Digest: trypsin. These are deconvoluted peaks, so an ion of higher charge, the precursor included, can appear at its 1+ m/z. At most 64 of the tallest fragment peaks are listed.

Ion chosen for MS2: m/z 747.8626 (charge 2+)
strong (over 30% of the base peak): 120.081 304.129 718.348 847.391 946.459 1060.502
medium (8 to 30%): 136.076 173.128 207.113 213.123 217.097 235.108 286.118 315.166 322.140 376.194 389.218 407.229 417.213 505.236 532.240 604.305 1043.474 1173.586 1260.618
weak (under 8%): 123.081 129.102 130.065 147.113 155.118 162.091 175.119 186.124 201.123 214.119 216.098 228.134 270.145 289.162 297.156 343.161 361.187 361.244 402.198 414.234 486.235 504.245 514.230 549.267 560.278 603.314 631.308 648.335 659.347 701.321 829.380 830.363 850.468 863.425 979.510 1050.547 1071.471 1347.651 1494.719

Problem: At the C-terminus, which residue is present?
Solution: Arginine (R)

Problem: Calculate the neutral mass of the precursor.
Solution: 1493.711 Da, i.e. (m/z − 1.00728) × 2.

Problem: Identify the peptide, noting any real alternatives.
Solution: FSSINVENVESNR [99%]

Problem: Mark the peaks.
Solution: 120.081 is F immonium, 173.128 is internal SI-CO, 175.119 is y(1), 186.124 is internal NV-CO, 201.123 is internal SI, 207.113 is a(2), 214.119 is internal NV, 217.097 is b(2)-H2O, 228.134 is internal IN, 235.108 is b(2), 289.162 is y(2), 297.156 is internal SIN-H2O, 304.129 is b(3)-H2O, 315.166 is internal SIN, 322.140 is b(3), 343.161 is internal NVE, 376.194 is y(3), 402.198 is internal SSIN, 414.234 is internal SINV, 417.213 is b(4)-H2O, 505.236 is y(4), 532.240 is b(5)-NH3, 549.267 is b(5), 604.305 is y(5), 631.308 is b(6)-NH3, 648.335 is b(6), 701.321 is y(6)-NH3, 718.348 is y(6), 829.380 is y(7)-H2O, 830.363 is y(7)-NH3, 847.391 is y(7), 946.459 is y(8), 1043.474 is y(9)-NH3, 1060.502 is y(9), 1173.586 is y(10), 1260.618 is y(11), 1347.651 is y(12), 1494.719 is parent

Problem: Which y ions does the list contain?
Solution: y1, y2, y3, y4, y5, y6, y7, y8, y9, y10, y11 and y12.

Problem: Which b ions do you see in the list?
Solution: b2, b3, b5 and b6.

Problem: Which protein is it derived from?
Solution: Fructose-bisphosphate aldolase (LOC104236811, A0A1U7XHJ7, Nicotiana sylvestris), residues 40 to 52; the same sequence is also encoded elsewhere (other genes: 1).